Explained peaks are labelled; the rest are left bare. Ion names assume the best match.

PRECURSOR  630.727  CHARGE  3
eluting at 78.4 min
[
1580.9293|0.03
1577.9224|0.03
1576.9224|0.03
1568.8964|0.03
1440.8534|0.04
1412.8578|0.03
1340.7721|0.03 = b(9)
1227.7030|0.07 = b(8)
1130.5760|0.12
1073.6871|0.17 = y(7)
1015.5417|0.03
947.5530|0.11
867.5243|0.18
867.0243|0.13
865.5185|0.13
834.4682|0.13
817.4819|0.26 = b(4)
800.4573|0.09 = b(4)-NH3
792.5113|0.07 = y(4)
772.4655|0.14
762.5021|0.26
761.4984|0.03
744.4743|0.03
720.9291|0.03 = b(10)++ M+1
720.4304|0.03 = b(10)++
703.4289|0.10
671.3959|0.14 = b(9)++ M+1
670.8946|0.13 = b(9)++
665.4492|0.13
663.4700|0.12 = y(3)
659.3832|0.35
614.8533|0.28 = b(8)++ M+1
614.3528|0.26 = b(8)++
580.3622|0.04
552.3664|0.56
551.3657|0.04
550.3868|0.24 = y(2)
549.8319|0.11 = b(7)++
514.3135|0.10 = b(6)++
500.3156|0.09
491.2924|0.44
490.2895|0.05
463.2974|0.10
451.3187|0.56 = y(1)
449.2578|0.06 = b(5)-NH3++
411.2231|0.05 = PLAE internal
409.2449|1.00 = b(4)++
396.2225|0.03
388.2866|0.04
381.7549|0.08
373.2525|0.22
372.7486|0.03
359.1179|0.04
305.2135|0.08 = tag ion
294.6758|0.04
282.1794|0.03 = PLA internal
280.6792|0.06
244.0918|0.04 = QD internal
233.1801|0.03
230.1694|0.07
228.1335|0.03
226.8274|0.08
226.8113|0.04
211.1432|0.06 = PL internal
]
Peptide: (+304.21)-RLQDPLAELVK(+304.21)
Posterior probability: 99%
Modifications: a TMTpro tag on the N-terminus and a TMTpro tag on K11 | Chemical formula: C73[13C]14H150N18[15N]4O23 | Explained intensity: 49% | Species: Bdellovibrio bacteriovorus | Observed mass: 1889.159 Da | Order not fixed by the main ion series: R1-D4, P5-L6

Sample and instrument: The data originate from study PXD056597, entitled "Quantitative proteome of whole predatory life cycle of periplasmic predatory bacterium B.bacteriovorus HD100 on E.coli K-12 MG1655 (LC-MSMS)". Sample: Bdellovibrio bacteriovorus HD100. Conditions of this sample: strain: HD100 and K-12 MG1655; material: cell pellet; genotype: wild type; medium: Ca/HEPES buffer. The proteins had been digested by trypsin. The data come from Orbitrap Fusion Lumos.